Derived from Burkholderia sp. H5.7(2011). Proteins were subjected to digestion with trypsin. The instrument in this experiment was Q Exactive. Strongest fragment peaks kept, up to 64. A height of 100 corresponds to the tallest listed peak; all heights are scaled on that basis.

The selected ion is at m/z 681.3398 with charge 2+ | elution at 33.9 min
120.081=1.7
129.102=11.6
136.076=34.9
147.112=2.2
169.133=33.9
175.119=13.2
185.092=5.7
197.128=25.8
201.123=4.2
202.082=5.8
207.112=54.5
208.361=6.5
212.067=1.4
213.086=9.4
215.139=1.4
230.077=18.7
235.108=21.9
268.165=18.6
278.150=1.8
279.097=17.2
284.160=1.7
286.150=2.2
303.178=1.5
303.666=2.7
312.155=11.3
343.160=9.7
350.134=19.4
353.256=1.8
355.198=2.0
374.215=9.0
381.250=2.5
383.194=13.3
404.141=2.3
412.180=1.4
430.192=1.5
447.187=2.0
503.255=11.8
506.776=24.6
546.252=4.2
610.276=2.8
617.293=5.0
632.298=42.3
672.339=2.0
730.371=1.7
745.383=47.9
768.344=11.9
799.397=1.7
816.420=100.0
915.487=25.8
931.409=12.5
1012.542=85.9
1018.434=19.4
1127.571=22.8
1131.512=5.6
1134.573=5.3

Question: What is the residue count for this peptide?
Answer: 12 residues in total.

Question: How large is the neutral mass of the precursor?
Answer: Applying (m/z − 1.00728) × 2 yields 1360.665 Da.

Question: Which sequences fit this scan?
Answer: AYDPVAVDEARR
Conf.: 90%

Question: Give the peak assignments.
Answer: [(175.119, "y1"), (745.383, "y6"), (816.420, "y7"), (915.487, "y8"), (1012.542, "y9"), (506.776, "y9++"), (1127.571, "y10"), (235.108, "b2"), (350.134, "b3"), (447.187, "b4"), (546.252, "b5"), (617.293, "b6"), (799.397, "y7-NH3"), (207.112, "a2"), (672.339, "parent-H2O++"), (169.133, "int(PV-CO)"), (185.092, "int(DP-CO)"), (197.128, "int(PV)"), (213.086, "int(DP)"), (268.165, "int(PVA)"), (279.097, "int(YD)"), (312.155, "int(DPV)"), (136.076, "immonium Y")]

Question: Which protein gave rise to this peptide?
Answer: UDP-glucose 6-dehydrogenase (DM43_2871, A0AA88Z9E9, Burkholderia cepacia), residues 362 to 373 (other genes whose proteins hold it: 6).

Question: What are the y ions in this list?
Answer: y1, y6, y7, y8, y9 and y10.